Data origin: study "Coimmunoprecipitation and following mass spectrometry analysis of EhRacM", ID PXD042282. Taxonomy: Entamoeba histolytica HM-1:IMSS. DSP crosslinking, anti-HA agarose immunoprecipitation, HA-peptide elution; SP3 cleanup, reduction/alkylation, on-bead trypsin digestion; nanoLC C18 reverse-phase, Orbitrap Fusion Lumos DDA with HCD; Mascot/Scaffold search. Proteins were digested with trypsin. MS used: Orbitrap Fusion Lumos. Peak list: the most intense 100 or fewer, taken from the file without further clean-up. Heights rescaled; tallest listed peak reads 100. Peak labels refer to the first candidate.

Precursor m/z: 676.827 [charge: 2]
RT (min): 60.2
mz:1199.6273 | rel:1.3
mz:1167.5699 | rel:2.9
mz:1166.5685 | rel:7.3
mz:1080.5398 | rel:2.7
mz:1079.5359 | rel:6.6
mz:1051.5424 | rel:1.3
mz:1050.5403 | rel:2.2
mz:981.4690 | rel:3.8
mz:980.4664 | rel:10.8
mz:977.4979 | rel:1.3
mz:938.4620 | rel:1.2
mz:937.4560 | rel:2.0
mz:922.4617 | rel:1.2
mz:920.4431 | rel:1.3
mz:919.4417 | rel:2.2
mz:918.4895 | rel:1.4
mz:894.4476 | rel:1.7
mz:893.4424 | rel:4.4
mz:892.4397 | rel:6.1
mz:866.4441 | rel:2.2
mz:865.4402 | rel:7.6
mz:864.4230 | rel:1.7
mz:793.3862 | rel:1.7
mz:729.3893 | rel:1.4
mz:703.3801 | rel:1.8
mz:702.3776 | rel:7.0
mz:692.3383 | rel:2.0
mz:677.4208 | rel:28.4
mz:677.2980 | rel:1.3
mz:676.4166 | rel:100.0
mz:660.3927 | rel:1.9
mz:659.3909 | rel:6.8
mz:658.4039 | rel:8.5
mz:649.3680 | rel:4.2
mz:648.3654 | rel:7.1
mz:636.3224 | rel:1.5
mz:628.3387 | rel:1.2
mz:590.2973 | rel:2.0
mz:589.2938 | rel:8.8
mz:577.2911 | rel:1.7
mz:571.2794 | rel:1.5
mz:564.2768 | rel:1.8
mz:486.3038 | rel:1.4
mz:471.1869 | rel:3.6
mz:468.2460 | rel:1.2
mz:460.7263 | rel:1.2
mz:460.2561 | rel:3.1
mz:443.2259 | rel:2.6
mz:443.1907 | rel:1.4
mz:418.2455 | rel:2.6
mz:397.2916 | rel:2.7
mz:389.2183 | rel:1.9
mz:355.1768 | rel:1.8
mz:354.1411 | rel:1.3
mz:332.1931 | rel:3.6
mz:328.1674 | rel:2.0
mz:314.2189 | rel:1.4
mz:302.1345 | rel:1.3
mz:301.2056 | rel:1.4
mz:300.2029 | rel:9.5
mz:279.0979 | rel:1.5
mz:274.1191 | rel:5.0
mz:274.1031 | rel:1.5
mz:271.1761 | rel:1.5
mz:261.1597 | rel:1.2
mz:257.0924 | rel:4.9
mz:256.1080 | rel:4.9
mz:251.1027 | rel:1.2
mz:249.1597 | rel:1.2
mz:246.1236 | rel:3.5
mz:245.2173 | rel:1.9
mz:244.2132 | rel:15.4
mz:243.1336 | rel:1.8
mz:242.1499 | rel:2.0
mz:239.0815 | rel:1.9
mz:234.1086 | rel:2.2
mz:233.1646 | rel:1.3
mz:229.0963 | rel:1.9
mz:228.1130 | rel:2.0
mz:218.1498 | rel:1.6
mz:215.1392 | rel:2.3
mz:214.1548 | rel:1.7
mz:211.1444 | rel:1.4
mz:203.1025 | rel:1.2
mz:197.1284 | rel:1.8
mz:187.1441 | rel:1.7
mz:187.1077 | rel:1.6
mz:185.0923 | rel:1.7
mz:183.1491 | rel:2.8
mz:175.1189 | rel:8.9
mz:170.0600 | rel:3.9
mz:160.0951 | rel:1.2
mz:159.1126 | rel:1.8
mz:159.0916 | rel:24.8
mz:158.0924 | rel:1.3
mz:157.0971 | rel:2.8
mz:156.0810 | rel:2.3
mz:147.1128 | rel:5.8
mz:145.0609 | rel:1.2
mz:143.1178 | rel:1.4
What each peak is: 147.1128 is y1; 159.0916 is imm. W; 160.0951 is imm. W M+1; 218.1498 is y2; 246.1236 is a2; 256.1080 is b2-H2O; 274.1191 is b2; 302.1345 is SVD internal; 332.1931 is y3; 355.1768 is b3-H2O; 443.1907 is EQNA internal; 443.2259 is y4-NH3; 460.2561 is y4; 571.2794 is y5-H2O; 589.2938 is y5; 590.2973 is y5 M+1; 702.3776 is y6; 703.3801 is y6 M+1; 865.4402 is y7; 866.4441 is y7 M+1; 980.4664 is y8; 981.4690 is y8 M+1; 1079.5359 is y9; 1080.5398 is y9 M+1; 1166.5685 is y10; 1167.5699 is y10 M+1
Interpretation: WSVDYIEQNAK
Confidence in the match: 0.99
Modifications: none
Molecular formula: C61H89N15O20
Explained intensity: 29%
Backbone bonds with an ion: 10 of 10
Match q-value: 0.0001
Protein: Queuosine 5'-phosphate N-glycosylase/hydrolase (EHI_098190, C4LXA2)
Protein's organism: Entamoeba histolytica
Observed mass: 1351.639 Da
Residues the ladder does not order: none